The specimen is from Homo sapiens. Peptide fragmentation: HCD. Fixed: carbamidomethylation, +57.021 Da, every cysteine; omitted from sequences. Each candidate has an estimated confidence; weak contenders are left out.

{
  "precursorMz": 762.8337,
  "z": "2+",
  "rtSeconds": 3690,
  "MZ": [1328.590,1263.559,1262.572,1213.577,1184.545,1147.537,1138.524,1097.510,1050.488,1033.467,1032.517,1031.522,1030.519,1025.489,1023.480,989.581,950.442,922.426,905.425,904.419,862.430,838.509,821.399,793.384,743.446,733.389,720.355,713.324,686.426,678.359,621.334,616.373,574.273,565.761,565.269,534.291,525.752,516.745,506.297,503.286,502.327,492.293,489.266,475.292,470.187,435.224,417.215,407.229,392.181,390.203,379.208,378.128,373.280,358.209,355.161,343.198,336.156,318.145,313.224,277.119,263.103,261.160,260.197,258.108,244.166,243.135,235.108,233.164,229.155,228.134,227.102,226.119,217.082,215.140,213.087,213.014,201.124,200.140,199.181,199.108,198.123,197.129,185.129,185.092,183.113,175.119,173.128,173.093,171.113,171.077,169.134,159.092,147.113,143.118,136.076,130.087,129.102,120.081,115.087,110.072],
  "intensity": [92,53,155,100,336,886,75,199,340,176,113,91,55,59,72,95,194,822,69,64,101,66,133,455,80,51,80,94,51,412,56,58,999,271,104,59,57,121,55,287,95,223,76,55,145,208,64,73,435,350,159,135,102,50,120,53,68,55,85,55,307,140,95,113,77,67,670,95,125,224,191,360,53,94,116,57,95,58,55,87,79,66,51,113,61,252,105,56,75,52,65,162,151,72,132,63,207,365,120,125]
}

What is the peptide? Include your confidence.
#1 DFDPQEDGELGFR: 0.99

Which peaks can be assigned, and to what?
120.081 is imm(F), 143.118 is int. LG-CO, 171.113 is int. LG, 175.119 is y1, 185.092 is int. DP-CO, 198.123 is int. PQ-CO, 213.087 is int. DP, 215.140 is int. EL-CO, 226.119 is int. PQ, 235.108 is a2, 243.135 is int. EL, 258.108 is int. QE, 263.103 is b2, 355.161 is int. PQE, 378.128 is b3, 379.208 is y3, 470.187 is int. DPQE, 492.293 is y4, 516.745 is y9-H2O++, 525.752 is y9++, 565.269 is y10-H2O++, 565.761 is y10-NH3++, 574.273 is y10++, 621.334 is y5, 678.359 is y6, 793.384 is y7, 904.419 is y8-H2O, 905.425 is y8-H2O 13C, 922.426 is y8, 1033.467 is y9-NH3, 1050.488 is y9, 1147.537 is y10, 1262.572 is y11

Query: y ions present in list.
y1, y3, y4, y5, y6, y7, y8, y9, y10 and y11.

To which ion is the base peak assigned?
m/z 574.273, ion y10++, the last 10 residues (PQEDGELGFR), charge 2+.